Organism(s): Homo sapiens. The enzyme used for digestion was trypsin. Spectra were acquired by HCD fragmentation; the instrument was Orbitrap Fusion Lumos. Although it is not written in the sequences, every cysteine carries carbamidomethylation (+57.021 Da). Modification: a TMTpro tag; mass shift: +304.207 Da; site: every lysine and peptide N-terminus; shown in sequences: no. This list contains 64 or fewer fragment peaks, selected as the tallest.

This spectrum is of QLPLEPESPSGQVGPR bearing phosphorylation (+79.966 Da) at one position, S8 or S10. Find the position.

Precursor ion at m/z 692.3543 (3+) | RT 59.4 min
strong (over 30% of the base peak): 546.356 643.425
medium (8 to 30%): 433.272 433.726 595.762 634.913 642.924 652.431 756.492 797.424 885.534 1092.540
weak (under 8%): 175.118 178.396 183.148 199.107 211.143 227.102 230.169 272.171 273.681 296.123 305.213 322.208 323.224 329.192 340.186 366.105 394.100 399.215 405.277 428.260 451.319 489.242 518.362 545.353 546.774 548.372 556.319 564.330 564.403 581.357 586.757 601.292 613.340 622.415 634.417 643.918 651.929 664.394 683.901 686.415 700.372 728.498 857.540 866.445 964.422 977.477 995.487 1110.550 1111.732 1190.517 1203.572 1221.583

S8 carries the modification: QLPLEPES[Phospho]PSGQVGPR. Placement on S8 fits y8++ at 399.215, y7 at 700.372 and y8 at 797.424; placement on S10 does not.

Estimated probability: 99%
Annotated peaks:
175.12 → y1
183.15 → internal-LP-CO
199.11 → internal-EP-CO
211.14 → internal-LP
227.10 → internal-EP
272.17 → y2
305.21 → intact tag
329.19 → y3
340.19 → internal-PLE
394.10 → internal-PES[Phospho]
399.22 → y8++
405.28 → a1
428.26 → y4
433.27 → b1
433.73 → y9-H3PO4++
518.36 → a2
546.36 → b2
546.77 → y11-H3PO4++
556.32 → y5
586.76 → y11-H2O++
595.76 → y11++
613.34 → y6
700.37 → y7
728.50 → a4
756.49 → b4
797.42 → y8
857.54 → a5
866.45 → y9-H3PO4
885.53 → b5
964.42 → y9
995.49 → y10-H3PO4
1092.54 → y11-H3PO4
1190.52 → y11
1221.58 → y12-H3PO4